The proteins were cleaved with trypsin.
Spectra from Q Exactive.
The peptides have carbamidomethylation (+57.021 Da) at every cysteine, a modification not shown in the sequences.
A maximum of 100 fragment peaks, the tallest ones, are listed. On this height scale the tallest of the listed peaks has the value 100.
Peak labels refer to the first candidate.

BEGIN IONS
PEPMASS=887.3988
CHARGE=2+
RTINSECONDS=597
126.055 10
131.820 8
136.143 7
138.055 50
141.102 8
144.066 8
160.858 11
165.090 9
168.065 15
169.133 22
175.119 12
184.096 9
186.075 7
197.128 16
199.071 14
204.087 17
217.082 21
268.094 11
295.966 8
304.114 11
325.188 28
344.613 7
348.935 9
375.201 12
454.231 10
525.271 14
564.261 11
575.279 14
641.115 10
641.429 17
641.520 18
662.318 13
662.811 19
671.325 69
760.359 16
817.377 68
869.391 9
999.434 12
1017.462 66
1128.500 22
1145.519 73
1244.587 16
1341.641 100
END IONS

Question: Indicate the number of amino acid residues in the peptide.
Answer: 17 residues in total.

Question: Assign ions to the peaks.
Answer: 175.119 -> y1, 375.201 -> y3, 575.279 -> y5, 760.359 -> y7, 817.377 -> y8, 1017.462 -> y10, 1145.519 -> y11, 1244.587 -> y12, 1341.641 -> y13, 671.325 -> y13²⁺, 217.082 -> b2, 304.114 -> b3, 1128.500 -> y11-NH3, 564.261 -> y11-H2O²⁺, 662.318 -> y13-H2O²⁺, 662.811 -> y13-NH3²⁺, 199.071 -> b2-H2O, 169.133 -> internal PV-CO, 197.128 -> internal PV, 325.188 -> internal PVQ, 454.231 -> internal EPVQ, 525.271 -> internal PVQEA

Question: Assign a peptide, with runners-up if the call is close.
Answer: ESSEPVQEAGGQAEAER
Confidence: 99%
Close rivals: nothing close

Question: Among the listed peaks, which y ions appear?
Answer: y1, y3, y5, y7, y8, y10, y11, y12 and y13.